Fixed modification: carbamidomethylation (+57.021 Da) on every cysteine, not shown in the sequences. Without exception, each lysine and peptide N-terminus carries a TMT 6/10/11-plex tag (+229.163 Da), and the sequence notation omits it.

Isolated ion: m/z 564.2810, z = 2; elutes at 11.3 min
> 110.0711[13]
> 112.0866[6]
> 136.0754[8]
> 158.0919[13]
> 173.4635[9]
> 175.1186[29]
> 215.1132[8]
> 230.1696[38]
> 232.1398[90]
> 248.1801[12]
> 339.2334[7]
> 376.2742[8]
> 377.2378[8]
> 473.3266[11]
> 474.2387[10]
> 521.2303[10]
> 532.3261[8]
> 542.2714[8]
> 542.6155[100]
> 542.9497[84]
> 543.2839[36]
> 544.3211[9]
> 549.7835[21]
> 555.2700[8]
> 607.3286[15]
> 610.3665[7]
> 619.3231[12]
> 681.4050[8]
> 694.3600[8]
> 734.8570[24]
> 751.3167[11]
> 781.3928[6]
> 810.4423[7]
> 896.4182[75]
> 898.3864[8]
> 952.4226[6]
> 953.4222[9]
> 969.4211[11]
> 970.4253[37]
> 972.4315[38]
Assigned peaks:
mz,ion
175.1186,y1
232.1398,y2
521.2303,y5
751.3167,y7
377.2378,b1
607.3286,b3
694.3600,b4
781.3928,b5
896.4182,b6
158.0919,y1-NH3
215.1132,y2-NH3
555.2700,precursor-H2O^2+
112.0866,imm. R-NH3
230.1696,cleaved tag
Peptide: FTESSDGR
Assignment confidence: 99%
Elemental formula: C44[13C]4H75N12[15N]O18; Calculated mass: 1126.5458 Da; Mass error: +1.5 ppm; Bond coverage: 6 of 7; Observed mass: 1126.547 Da

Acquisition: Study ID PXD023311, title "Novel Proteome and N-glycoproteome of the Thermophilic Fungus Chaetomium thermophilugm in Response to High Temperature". Organism(s): Thermochaetoides thermophila. The sample: strain: CGMCC 3.17990; material: mycelium; medium: CCM medium; time: 3 days growth; temperature: 30, 50 and 55 °C mixed in one TMT set; fraction: 4. The peptides result from digestion with trypsin. Mass spectrometer: Q Exactive Plus. Fragmentation method: HCD.